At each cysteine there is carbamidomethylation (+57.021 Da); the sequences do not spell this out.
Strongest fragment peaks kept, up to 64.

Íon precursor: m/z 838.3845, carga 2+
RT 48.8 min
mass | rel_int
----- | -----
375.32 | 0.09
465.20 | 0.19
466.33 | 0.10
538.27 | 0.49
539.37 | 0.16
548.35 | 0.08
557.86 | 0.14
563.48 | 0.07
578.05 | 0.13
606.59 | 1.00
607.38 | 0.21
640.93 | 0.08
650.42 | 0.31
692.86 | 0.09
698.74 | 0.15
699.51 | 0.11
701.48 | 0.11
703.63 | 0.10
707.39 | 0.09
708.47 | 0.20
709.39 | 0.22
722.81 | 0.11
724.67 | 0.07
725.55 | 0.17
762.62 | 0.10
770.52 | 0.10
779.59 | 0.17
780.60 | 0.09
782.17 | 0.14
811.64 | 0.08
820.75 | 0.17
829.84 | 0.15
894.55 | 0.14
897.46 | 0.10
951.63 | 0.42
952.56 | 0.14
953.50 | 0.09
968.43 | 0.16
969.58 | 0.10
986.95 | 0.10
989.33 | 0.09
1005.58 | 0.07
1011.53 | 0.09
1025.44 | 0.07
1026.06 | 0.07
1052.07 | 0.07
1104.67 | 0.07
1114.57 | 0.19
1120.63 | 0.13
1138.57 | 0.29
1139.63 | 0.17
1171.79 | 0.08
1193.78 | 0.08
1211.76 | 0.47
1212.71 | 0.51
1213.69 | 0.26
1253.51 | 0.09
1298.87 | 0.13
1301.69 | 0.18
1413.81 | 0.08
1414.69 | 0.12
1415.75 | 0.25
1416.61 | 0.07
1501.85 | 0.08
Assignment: DFDSPYGDAGLYLSR - 0.99
Calculated mass: 1674.7526 Da | Explained intensity: 57% | Bonds covered: 13 of 14 | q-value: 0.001 | From protein: Leucine-binding protein domain-containing protein (ACA1_279470, L8H749) | Residues: 80-94 | Protein's organism: Acanthamoeba castellanii | Order not shown by the fragments: D1-F2
Annotated peaks: y(3)+ +LSR (375.32) | y(4)+ +Y (538.27) | y(6)+ +GL (708.47) | y(7)+ +A (779.59) | y(8)+ +D (894.55) | y(9)+ +G (951.63) | y(10)+ +Y (1114.57) | y(10)++ (557.86) | y(11)+ +P (1211.76) | y(11)++ (606.59) | y(12)+ +S (1298.87) | y(13)+ +D (1413.81) | b(4)+ (465.20) | b(6)+ +PY (725.55) | b(8)+ +GD (897.46) | b(9)+ +A (968.43) | b(10)+ +G (1025.44) | b(11)+ +L (1138.57) | b(12)+ +Y (1301.69) | b(13)+ +L (1414.69) | b(14)+ +S (1501.85) | y(11)-H2O+ (1193.78) | y(12)-H2O++ (640.93) | b(11)-H2O+ (1120.63) | b(6)-H2O+ or y(13)++ (707.39) | y(4)+ M+1 (539.37) | y(7)+ M+1 (780.60) | y(9)+ M+1 (952.56) | b(9)+ M+1 (969.58) | b(11)+ M+1 (1139.63)

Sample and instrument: In terms of species, the sample is from Acanthamoeba castellanii. EVs isolated from cell-free PYG culture medium by centrifugation and exosome isolation reagent; 10 µg protein reduced, alkylated, trypsin digested in solution, desalted; nanoLC-LTQ-Orbitrap, CID, label-free. Recorded for this sample: strain: ATCC 30010; material: extracellular vesicles from culture supernatant; medium: PYG medium (proteose peptone yeast extract glucose); extract: exosome-like vesicle protein, trypsin digest, desalted. Protein cleavage by trypsin. Setup: LTQ Orbitrap, CID. Fragment m/z values are accurate only to about 0.5.